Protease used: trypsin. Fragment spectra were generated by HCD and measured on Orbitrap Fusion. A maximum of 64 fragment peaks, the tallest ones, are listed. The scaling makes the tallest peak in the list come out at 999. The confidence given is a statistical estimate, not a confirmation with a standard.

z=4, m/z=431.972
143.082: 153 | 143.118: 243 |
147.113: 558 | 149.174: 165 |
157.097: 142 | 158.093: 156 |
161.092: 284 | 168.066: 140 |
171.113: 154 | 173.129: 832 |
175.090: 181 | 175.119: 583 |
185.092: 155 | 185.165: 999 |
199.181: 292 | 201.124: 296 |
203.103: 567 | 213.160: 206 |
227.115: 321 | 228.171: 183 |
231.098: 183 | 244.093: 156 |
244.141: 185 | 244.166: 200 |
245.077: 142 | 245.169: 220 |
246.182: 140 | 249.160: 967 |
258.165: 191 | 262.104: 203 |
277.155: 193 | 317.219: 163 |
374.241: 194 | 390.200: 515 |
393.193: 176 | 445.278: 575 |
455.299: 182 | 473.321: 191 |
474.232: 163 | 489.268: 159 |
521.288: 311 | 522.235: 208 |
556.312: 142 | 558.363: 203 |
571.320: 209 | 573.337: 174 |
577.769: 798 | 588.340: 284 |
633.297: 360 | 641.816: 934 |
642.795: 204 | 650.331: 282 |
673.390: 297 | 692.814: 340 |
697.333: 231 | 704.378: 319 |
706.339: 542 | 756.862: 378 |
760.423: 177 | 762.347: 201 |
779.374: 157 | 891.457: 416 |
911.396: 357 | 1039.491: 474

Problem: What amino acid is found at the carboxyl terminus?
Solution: Lysine (K).

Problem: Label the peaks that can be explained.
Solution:
  185.165 a2
  641.816 y10^2+
  147.113 y1
  706.339 y11^2+
  1039.491 y8
  756.862 y12^2+
  521.288 y4
  650.331 y5
  697.333 y11-H2O^2+
  213.160 b2
  762.347 y6-NH3
  474.232 TESR internal
  779.374 y6

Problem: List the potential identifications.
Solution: LVTESRPYEESMRK
Confidence: secure, 99%
Runners-up: none close

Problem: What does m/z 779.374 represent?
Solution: The peak at m/z 779.374 is the ion y6, which here means the last 6 residues (EESMRK), charge 1+.

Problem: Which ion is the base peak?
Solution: The identity of the m/z 185.165 peak is a2: the first 2 residues (LV), charge 1+, minus CO.

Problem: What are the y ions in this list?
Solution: y1, y4, y5, y6, y8, y10, y11 and y12.